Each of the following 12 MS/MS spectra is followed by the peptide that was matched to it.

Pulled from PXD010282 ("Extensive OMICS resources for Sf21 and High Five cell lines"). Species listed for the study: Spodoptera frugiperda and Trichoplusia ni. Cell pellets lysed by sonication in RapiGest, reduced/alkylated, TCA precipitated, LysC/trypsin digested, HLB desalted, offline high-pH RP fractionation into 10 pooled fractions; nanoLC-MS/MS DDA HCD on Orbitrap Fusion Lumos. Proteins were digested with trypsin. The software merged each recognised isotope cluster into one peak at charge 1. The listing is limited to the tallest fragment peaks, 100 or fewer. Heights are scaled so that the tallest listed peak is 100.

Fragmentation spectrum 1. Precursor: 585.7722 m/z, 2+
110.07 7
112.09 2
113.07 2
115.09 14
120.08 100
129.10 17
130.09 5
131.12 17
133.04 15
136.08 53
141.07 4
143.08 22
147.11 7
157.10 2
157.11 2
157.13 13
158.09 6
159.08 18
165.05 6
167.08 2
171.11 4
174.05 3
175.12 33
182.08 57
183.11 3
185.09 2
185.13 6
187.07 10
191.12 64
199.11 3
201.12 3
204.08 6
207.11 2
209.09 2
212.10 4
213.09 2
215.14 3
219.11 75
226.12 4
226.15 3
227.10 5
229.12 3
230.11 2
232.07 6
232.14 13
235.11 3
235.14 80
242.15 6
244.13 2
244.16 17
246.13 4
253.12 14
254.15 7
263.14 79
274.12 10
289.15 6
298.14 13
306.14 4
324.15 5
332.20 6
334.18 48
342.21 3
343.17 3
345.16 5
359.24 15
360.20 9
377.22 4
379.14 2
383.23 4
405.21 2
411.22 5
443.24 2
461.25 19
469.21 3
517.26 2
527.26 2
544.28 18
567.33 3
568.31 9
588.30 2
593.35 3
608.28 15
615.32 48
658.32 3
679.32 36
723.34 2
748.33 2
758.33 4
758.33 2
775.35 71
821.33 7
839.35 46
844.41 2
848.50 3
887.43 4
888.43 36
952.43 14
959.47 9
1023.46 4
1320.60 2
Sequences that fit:
1) FALC[Carbamidomethyl]AM[Oxidation]TQGR: 0.99
Modifications: carbamidomethylation on C4 and oxidation on M6; Elemental formula: C48H79N15O15S2; Calculated mass: 1169.5321 Da; Stretches of unproven order: none
Marked peaks:
112.09	imm. R-NH3
120.08	imm. F
133.04	imm. C(cam)
157.11	y1-H2O
158.09	y1-NH3
175.12	y1
191.12	a2
219.11	b2
232.14	y2
332.20	b3
343.17	y3-NH3
345.16	internal-ALC[Carbamidomethyl]
360.20	y3
443.24	y4-H2O
461.25	y4
544.28	y5-CH4SO
608.28	y5
615.32	y6-CH4SO
679.32	y6
775.35	y7-CH4SO
821.33	y7-H2O
839.35	y7
888.43	y8-CH4SO
952.43	y8
959.47	y9-CH4SO
1023.46	y9

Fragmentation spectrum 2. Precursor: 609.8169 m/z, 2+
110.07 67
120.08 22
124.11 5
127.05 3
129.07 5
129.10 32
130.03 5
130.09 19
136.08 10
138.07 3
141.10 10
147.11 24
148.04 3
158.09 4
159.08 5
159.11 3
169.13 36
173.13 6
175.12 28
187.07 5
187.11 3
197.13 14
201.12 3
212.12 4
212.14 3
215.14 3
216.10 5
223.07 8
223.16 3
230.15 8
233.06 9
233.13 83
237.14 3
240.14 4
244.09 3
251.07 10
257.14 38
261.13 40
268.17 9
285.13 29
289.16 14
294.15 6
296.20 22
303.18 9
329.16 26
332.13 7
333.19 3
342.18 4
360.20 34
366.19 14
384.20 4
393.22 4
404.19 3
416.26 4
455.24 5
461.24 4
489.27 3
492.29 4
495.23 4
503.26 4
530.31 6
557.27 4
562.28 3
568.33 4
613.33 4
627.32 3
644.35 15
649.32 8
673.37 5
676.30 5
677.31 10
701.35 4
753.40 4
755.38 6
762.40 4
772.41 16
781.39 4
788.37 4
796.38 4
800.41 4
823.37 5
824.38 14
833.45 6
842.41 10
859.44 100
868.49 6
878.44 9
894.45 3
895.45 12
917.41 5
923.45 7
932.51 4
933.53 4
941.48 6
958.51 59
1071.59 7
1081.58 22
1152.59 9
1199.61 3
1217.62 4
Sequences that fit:
1) M[Oxidation]LVSQNNLQR: 0.99
Modifications: oxidation on M1; Elemental formula: C49H87N17O17S; Calculated mass: 1217.6187 Da; Stretches of unproven order: none
Marked peaks:
158.09	y1-NH3
175.12	y1
197.13	b2-CH4SO
233.13	a2
261.13	b2
296.20	b3-CH4SO
303.18	y2
342.18	b3-H2O
360.20	b3
416.26	y3
530.31	y4
627.32	y5-NH3
644.35	y5
755.38	y6-NH3
772.41	y6
842.41	y7-NH3
859.44	y7
941.48	y8-NH3
958.51	y8
1071.59	y9

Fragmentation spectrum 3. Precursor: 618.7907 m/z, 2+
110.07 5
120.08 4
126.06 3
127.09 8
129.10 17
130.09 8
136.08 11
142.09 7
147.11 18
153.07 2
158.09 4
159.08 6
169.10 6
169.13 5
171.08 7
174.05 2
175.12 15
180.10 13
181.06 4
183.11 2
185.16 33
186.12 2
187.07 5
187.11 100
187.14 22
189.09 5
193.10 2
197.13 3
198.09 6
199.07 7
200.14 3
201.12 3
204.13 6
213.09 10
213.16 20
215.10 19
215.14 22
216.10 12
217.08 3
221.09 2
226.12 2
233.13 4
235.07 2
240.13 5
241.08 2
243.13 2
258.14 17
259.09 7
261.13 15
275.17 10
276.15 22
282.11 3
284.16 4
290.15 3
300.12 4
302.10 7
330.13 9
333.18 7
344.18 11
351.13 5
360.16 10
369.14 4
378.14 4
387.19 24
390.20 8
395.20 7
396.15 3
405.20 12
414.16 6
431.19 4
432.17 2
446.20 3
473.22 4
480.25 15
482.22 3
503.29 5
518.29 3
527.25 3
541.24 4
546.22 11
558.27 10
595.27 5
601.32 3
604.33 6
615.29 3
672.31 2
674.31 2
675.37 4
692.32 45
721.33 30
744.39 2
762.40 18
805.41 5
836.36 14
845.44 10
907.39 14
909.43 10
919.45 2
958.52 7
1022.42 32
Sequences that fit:
1) ESTNIPDFADK: 0.99
Modifications: none; Elemental formula: C53H81N13O21; Calculated mass: 1235.5670 Da; Stretches of unproven order: E1-S2, A9-D10
Marked peaks:
120.08	imm. F
129.10	y1-H2O
130.09	y1-NH3
147.11	y1
189.09	a2
199.07	b2-H2O
217.08	b2
300.12	b3-H2O
333.18	y3
414.16	b4-H2O
432.17	b4
480.25	y4
527.25	b5-H2O
595.27	y5
674.31	y6-H2O
692.32	y6
805.41	y7
919.45	y8

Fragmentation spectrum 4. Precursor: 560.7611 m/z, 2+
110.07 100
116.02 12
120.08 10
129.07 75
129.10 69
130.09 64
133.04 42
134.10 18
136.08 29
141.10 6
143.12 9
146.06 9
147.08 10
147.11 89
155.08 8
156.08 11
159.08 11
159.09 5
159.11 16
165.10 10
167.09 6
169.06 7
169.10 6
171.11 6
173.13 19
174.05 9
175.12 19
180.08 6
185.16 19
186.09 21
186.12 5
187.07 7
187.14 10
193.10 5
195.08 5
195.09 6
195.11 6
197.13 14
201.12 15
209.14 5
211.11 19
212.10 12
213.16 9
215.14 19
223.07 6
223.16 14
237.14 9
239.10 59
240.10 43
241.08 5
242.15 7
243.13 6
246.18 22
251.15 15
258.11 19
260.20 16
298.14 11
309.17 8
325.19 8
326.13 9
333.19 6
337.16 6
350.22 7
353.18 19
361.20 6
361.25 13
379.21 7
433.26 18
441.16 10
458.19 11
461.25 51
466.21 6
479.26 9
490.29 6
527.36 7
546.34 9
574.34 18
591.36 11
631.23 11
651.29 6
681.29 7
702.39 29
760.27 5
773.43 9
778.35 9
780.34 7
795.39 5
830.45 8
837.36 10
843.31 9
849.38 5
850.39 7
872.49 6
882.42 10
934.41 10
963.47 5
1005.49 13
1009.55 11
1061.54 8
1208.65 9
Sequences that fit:
1) SVPGEMANMGK: 0.90
Modifications: none; Elemental formula: C45H77N13O16S2; Calculated mass: 1119.5053 Da; Stretches of unproven order: S1-V2, M6-G10
Marked peaks:
129.10	y1-H2O
130.09	y1-NH3
147.11	y1
159.11	a2
169.10	b2-H2O
186.12	y2-H2O
651.29	y6
780.34	y7
837.36	y8
934.41	y9

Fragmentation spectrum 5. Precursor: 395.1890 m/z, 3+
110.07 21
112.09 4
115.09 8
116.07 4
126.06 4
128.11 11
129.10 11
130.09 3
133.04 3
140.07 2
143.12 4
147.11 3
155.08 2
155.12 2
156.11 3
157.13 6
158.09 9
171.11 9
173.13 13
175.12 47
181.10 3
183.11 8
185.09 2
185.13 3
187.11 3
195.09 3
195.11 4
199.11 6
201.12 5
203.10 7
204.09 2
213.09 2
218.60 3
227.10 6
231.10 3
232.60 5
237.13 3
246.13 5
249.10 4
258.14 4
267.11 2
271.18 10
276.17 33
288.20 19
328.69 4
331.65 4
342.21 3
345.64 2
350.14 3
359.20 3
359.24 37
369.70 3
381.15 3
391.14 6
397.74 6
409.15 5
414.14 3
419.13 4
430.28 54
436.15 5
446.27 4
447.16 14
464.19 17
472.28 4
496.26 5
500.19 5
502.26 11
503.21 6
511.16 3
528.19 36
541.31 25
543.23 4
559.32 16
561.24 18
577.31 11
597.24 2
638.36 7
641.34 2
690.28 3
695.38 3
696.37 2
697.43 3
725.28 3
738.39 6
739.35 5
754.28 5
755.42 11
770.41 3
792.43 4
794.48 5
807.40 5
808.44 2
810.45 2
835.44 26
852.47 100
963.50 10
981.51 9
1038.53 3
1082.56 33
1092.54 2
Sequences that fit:
1) M[Oxidation]EHGGPEAAIR: 0.99
Modifications: oxidation on M1; Elemental formula: C48H78N16O17S; Calculated mass: 1182.5452 Da; From protein: Superoxide dismutase [Cu-Zn] (LOC118276181, A0A9E8G712); Stretches of unproven order: M1-H3
Marked peaks:
110.07	imm. H
112.09	imm. R-NH3
158.09	y1-NH3
175.12	y1
213.09	b2-CH4SO
271.18	y2-NH3
288.20	y2
328.69	y6++
342.21	y3-NH3
350.14	b3-CH4SO
359.24	y3
381.15	internal-EHGG
414.14	b3
430.28	y4
464.19	b5-CH4SO
500.19	a5
528.19	b5
541.31	y5-H2O
559.32	y5
561.24	b6-CH4SO
638.36	y6-H2O
690.28	b7-CH4SO
695.38	y7-H2O
696.37	y7-NH3
754.28	b7
770.41	y8

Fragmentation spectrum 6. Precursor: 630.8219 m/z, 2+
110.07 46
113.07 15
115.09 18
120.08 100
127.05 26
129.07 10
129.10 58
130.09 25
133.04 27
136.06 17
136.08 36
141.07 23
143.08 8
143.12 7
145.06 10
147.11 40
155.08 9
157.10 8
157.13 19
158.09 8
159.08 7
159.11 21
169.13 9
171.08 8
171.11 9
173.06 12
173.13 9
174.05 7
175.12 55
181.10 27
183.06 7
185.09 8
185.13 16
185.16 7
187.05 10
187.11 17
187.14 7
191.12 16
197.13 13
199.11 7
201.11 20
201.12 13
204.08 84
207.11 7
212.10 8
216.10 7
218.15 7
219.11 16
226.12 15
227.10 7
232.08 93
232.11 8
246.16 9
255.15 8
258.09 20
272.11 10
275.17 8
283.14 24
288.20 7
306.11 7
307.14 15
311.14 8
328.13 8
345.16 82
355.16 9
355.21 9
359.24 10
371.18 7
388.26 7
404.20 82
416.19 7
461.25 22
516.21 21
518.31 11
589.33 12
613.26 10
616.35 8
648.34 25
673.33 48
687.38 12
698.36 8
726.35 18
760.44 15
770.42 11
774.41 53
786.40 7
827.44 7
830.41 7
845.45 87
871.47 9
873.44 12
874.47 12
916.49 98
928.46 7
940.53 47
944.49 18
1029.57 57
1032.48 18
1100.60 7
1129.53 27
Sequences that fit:
1) C[Carbamidomethyl]ALAASAQELAR: 0.99
Modifications: carbamidomethylation on C1; Elemental formula: C51H89N17O18S; Calculated mass: 1259.6292 Da; From protein: Uncharacterized protein LOC118264379 (LOC118264379, A0A9R0E9D5); Stretches of unproven order: A7-E9
Marked peaks:
133.04	a1
158.09	y1-NH3
175.12	y1
204.08	a2
232.08	b2
246.16	y2
345.16	b3
359.24	y3
416.19	b4
687.38	y6
774.41	y7
827.44	y8-H2O
845.45	y8
916.49	y9
1029.57	y10
1100.60	y11

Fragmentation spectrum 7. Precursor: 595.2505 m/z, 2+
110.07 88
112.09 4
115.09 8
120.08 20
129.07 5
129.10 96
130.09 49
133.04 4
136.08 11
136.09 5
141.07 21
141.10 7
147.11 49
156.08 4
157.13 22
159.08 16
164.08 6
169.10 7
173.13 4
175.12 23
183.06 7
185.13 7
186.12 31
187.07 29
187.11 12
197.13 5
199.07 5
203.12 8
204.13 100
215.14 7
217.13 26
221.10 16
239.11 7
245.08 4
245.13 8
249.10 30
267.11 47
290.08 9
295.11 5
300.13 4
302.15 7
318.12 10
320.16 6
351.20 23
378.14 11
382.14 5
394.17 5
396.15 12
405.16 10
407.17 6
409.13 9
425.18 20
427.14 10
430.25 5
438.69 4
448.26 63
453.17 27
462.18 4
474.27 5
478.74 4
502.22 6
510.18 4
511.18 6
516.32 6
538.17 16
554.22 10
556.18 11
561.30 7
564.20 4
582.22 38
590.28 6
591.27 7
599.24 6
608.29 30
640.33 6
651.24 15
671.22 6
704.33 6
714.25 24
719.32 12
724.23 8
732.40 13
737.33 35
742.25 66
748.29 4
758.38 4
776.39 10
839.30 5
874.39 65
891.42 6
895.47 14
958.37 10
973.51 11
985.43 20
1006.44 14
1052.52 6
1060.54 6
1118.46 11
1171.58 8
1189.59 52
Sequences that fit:
1) ADEHEC[Carbamidomethyl]PFGK: 0.99
Modifications: carbamidomethylation on C6; Elemental formula: C50H72N14O18S; Calculated mass: 1188.4870 Da; Stretches of unproven order: none
Marked peaks:
110.07	imm. H
120.08	imm. F
129.10	y1-H2O
130.09	y1-NH3
133.04	imm. C(cam)
147.11	y1
159.08	a2
186.12	y2-H2O
187.07	b2
187.11	y2-NH3
204.13	y2
217.13	internal-PF-CO
239.11	internal-EH-CO
245.08	internal-DE
245.13	internal-PF
249.10	internal-EH-H2O
267.11	internal-EH
290.08	internal-EC[Carbamidomethyl]
302.15	internal-PFG
351.20	y3
378.14	internal-EHE-H2O
382.14	internal-DEH
396.15	internal-EHE
405.16	internal-C[Carbamidomethyl]PF
409.13	internal-HEC[Carbamidomethyl]-H2O
425.18	a4
427.14	internal-HEC[Carbamidomethyl]
430.25	y4-H2O
448.26	y4
453.17	b4
462.18	internal-C[Carbamidomethyl]PFG
502.22	y8++
511.18	internal-DEHE
554.22	a5
556.18	internal-EHEC[Carbamidomethyl]
564.20	b5-H2O
582.22	b5
608.29	y5
714.25	a6
719.32	y6-H2O
724.23	b6-H2O
737.33	y6
742.25	b6
839.30	b7
874.39	y7
985.43	y8-H2O
1118.46	y9

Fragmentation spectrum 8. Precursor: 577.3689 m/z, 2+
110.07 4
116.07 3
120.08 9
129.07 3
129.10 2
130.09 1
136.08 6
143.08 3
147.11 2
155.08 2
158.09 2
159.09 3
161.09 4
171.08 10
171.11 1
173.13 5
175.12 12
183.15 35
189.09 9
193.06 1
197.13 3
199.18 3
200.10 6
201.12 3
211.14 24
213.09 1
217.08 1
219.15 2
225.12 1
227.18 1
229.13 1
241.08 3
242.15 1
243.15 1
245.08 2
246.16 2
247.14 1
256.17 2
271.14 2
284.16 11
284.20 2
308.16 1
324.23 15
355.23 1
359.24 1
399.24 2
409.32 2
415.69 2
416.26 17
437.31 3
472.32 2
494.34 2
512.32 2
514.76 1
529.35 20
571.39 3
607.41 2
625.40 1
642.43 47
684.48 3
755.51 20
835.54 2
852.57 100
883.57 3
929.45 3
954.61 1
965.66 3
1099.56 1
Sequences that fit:
1) STIPILIGLAR: 0.99
Modifications: none; Elemental formula: C53H96N14O14; Calculated mass: 1152.7230 Da; Stretches of unproven order: S1-T2
Marked peaks:
158.09	y1-NH3
161.09	a2
171.08	b2-H2O
171.11	internal-IG
175.12	y1
183.15	internal-IP-CO
189.09	b2
199.18	internal-IL-CO
211.14	internal-IP
227.18	internal-IL
229.13	y2-NH3
242.15	internal-GLA
246.16	y2
284.16	b3-H2O
284.20	internal-LIG
324.23	internal-IPI
355.23	internal-IGLA
359.24	y3
399.24	y4-NH3
416.26	y4
437.31	internal-IPIL
512.32	y5-NH3
529.35	y5
642.43	y6
755.51	y7
835.54	y8-NH3
852.57	y8
965.66	y9

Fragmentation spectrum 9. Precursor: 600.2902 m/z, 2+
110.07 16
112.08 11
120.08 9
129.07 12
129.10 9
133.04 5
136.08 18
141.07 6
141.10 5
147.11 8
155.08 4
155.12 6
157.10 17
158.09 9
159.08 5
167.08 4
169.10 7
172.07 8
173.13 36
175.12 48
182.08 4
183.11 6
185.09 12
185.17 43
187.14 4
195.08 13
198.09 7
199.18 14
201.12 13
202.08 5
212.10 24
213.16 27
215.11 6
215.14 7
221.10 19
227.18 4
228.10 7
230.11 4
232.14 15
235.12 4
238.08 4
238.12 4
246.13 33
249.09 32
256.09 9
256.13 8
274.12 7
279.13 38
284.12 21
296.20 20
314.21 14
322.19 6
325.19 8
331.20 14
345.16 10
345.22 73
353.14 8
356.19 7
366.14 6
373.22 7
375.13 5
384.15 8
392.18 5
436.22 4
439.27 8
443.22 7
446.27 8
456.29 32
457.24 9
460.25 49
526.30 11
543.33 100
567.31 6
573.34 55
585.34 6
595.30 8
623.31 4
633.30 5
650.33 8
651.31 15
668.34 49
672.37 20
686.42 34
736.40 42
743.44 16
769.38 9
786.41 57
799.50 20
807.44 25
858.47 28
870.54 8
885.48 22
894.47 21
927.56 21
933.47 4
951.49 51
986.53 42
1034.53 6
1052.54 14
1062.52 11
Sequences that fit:
1) M[Oxidation]TGSAYIDIGR: 0.99
Modifications: oxidation on M1; Elemental formula: C50H82N14O18S; Calculated mass: 1198.5652 Da; From protein: Sorting nexin (LOC126910596, A0A2H1UZT0); Stretches of unproven order: none
Marked peaks:
136.08	imm. Y
158.09	y1-NH3
175.12	y1
185.09	b2-CH4SO
215.11	y2-NH3
221.10	a2
232.14	y2
249.09	b2
345.22	y3
375.13	b4-H2O
392.18	internal-YID
443.22	y4-NH3
460.25	y4
573.34	y5
736.40	y6
807.44	y7
894.47	y8
951.49	y9
1034.53	y10-H2O
1052.54	y10

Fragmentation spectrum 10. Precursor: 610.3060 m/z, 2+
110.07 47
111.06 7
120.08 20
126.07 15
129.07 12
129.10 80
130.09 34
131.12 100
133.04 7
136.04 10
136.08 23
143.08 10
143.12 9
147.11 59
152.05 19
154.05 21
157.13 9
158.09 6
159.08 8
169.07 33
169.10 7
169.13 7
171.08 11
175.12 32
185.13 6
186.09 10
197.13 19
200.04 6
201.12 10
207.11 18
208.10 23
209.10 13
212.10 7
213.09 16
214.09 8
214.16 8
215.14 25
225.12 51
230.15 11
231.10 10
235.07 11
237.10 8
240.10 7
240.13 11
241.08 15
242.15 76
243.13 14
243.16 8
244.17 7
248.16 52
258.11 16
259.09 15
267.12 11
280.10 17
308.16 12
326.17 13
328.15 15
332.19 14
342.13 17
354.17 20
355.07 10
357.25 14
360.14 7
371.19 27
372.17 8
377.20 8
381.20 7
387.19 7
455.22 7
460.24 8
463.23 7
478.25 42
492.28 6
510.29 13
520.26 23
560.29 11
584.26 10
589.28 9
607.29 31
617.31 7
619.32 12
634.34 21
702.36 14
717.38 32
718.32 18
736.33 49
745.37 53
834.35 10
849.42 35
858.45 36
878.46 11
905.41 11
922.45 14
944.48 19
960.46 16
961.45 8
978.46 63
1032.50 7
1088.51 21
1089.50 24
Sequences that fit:
1) LQEIEETETK: 0.99
Modifications: none; Elemental formula: C51H86N12O22; Calculated mass: 1218.5980 Da; Stretches of unproven order: L1-Q2
Marked peaks:
129.10	y1-H2O
130.09	y1-NH3
147.11	y1
214.16	a2
225.12	b2-NH3
230.15	y2-H2O
242.15	b2
248.16	y2
342.13	internal-EET-H2O
354.17	b3-NH3
360.14	internal-EET
371.19	b3
372.17	internal-EIE
377.20	y3
460.24	y4-H2O
478.25	y4
589.28	y5-H2O
607.29	y5
718.32	y6-H2O
736.33	y6
849.42	y7
960.46	y8-H2O
978.46	y8
1088.51	y9-H2O
1089.50	y9-NH3

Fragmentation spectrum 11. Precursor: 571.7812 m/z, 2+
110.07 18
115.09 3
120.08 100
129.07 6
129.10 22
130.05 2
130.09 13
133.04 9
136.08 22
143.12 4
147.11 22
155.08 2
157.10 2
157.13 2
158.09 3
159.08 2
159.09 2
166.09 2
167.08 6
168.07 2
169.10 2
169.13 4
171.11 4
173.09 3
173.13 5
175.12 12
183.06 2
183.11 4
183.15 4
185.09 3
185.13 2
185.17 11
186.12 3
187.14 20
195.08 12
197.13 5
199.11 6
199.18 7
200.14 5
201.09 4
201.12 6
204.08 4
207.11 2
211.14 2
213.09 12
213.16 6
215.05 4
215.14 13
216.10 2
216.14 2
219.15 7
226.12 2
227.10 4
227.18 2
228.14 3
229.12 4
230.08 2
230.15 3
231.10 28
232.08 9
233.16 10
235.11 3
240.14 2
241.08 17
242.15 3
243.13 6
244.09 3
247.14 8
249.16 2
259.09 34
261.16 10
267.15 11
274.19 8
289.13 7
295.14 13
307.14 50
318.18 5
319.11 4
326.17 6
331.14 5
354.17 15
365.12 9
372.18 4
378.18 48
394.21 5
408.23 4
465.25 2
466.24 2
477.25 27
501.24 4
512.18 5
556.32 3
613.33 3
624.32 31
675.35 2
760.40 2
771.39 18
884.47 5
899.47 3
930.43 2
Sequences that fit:
1) EELFFVAC[Carbamidomethyl]K: 0.99
Modifications: carbamidomethylation on C8; Elemental formula: C53H79N11O15S; Calculated mass: 1141.5478 Da; Stretches of unproven order: none
Marked peaks:
120.08	imm. F
129.10	y1-H2O
130.09	y1-NH3
133.04	imm. C(cam)
143.12	internal-VA-CO
147.11	y1
171.11	internal-VA
204.08	internal-AC[Carbamidomethyl]-CO
215.14	internal-EL-CO
219.15	internal-FV-CO
231.10	a2
232.08	internal-AC[Carbamidomethyl]
233.16	internal-LF-CO
241.08	b2-H2O
243.13	internal-EL
247.14	internal-FV
259.09	b2
261.16	internal-LF
267.15	internal-FF-CO
289.13	y2-H2O
295.14	internal-FF
307.14	y2
318.18	internal-FVA
331.14	internal-VAC[Carbamidomethyl]
354.17	b3-H2O
372.18	b3
378.18	y3
394.21	internal-FFV
408.23	internal-LFF
465.25	internal-FFVA
477.25	y4
501.24	b4-H2O
624.32	y5
771.39	y6
884.47	y7

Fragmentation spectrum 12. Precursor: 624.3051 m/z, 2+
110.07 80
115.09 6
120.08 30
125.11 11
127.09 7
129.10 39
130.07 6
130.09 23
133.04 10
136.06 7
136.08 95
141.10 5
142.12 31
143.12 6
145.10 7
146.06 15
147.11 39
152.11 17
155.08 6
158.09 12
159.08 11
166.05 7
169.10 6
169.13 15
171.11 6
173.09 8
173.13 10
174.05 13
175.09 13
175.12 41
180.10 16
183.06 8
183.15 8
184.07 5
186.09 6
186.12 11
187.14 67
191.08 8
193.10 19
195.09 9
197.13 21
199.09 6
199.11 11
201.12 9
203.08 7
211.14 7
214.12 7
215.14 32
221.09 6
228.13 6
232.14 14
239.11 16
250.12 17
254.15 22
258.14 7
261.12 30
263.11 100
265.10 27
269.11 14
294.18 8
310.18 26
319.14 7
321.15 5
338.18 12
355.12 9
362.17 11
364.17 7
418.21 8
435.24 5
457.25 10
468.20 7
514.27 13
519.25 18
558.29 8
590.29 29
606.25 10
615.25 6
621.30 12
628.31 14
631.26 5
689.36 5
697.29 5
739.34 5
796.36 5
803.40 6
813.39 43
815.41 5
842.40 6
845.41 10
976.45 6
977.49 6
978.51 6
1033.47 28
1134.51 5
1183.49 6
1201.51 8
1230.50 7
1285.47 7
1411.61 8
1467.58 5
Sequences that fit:
1) LTGYGQNGFYK: 0.99
Modifications: none; Elemental formula: C58H82N14O17; Calculated mass: 1246.5982 Da; Stretches of unproven order: L1-T2, G5-Q6
Marked peaks:
120.08	imm. F
129.10	y1-H2O
130.09	y1-NH3
136.08	imm. Y
147.11	y1
187.14	a2
197.13	b2-H2O
215.14	b2
254.15	b3-H2O
310.18	y2
319.14	internal-NGF
457.25	y3
514.27	y4
628.31	y5
739.34	y6-NH3
796.36	y7-NH3
813.39	y7
976.45	y8
1033.47	y9